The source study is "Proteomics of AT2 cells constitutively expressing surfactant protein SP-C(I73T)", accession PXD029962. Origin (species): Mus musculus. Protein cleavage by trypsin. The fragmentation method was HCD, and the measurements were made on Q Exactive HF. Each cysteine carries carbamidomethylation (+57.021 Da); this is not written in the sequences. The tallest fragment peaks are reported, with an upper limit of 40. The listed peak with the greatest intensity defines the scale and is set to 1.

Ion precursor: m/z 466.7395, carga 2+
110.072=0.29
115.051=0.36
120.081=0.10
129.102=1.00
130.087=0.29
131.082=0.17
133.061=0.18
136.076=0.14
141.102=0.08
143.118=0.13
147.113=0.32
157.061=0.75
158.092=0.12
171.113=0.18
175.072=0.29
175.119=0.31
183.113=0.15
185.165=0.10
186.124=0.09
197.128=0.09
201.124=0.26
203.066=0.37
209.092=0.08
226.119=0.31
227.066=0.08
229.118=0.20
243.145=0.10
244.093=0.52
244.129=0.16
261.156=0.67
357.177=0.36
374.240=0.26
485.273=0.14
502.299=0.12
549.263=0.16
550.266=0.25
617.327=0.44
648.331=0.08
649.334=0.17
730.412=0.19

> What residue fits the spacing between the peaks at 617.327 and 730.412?
A difference of 113.085 is observed; it matches leucine or isoleucine (L/I), residue mass 113.084.

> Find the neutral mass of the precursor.
Computed: 931.464 Da. Method: (m/z − 1.00728) × 2.

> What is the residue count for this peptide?
It contains 8 residues.

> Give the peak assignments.
y(1) 147.113; y(2) 261.156; y(3) 374.240; y(4) 502.299; y(5) 617.327; y(6) 730.412; b(2) 203.066; y(1)-H2O 129.102; y(1)-NH3 130.087; y(2)-H2O 243.145; y(2)-NH3 244.129; y(4)-NH3 485.273; a(2) 175.072; int IDQ 357.177

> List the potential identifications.
SDIDQINK
Estimated confidence: 99%
Close rivals: none

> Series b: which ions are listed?
b2.